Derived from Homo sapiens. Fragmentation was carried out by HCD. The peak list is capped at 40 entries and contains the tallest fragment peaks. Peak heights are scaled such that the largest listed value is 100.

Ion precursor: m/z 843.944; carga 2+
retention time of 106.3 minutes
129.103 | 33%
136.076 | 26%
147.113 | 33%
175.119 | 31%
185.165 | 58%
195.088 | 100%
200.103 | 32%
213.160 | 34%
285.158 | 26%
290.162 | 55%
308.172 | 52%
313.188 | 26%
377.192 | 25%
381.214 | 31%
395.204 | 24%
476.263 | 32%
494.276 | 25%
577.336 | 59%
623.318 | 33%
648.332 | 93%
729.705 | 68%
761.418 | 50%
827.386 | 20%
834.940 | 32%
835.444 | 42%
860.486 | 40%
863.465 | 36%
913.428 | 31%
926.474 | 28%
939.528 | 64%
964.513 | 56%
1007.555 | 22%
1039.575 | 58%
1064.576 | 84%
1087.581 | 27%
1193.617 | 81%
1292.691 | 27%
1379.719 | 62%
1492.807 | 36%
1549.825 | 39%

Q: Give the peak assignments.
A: 175.119 [y1 +R]; 648.332 [y6]; 761.418 [y7 +L]; 860.486 [y8 +V]; 1007.555 [y9 +F]; 1064.576 [y10 +G]; 1193.617 [y11 +E]; 1292.691 [y12 +V]; 1379.719 [y13 +S]; 1492.807 [y14 +L]; 1549.825 [y15 +G]; 195.088 [b2 +HG]; 308.172 [b3 +L]; 395.204 [b4 +S]; 494.276 [b5 +V]; 623.318 [b6 +E]; 926.474 [b9 +GFV]; 290.162 [b3-18]; 377.192 [b4-18]; 476.263 [b5-18]; 834.940 [precursor-18(2+)]; 185.165 [VL-28 internal]; 213.160 [VL internal]; 835.444 [precursor-18(2+) iso1]

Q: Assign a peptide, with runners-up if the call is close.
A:
#1 HGLSVEGFVLPSSTTR (confidence 99%)